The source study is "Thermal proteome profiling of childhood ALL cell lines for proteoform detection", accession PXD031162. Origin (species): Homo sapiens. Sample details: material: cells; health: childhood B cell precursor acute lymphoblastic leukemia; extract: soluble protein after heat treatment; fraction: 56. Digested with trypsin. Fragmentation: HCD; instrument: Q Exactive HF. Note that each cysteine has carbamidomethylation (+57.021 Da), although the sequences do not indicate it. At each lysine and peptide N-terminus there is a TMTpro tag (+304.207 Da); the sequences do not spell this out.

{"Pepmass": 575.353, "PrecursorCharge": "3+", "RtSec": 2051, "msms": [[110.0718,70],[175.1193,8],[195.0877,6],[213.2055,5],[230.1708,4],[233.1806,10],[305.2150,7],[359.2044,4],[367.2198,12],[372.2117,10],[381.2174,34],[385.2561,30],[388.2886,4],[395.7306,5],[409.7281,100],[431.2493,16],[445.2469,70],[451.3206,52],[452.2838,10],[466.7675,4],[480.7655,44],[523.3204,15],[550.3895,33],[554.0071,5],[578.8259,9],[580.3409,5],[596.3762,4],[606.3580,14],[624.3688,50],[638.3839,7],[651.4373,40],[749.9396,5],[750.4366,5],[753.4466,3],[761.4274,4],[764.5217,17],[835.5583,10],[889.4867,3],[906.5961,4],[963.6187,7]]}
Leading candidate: FATHGAALTVK, 99%
Mods: only the fixed ones; Chemical formula: C67[13C]14H132N16[15N]4O20; Calculated monoisotopic mass: 1723.0278 Da; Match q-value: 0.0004; Protein match: Paraspeckle component 1 (PSPC1, Q8WXF1); Residues: 151-161; Protein's organism: Homo sapiens; Observed mass: 1723.037 Da; Order not fixed by the main ion series: none
Peak labels: 451.3206 y1, 550.3895 y2, 651.4373 y3, 764.5217 y4, 835.5583 y5, 906.5961 y6, 963.6187 y7, 452.2838 b1, 523.3204 b2, 624.3688 b3, 761.4274 b4, 381.2174 b4++, 409.7281 b5++, 889.4867 b6, 445.2469 b6++, 480.7655 b7++, 606.3580 b3-H2O, 372.2117 b4-H2O++, 578.8259 b9-H2O++, 596.3762 a3, 195.0877 int HG, 110.0718 imm(H), 305.2150 intact tag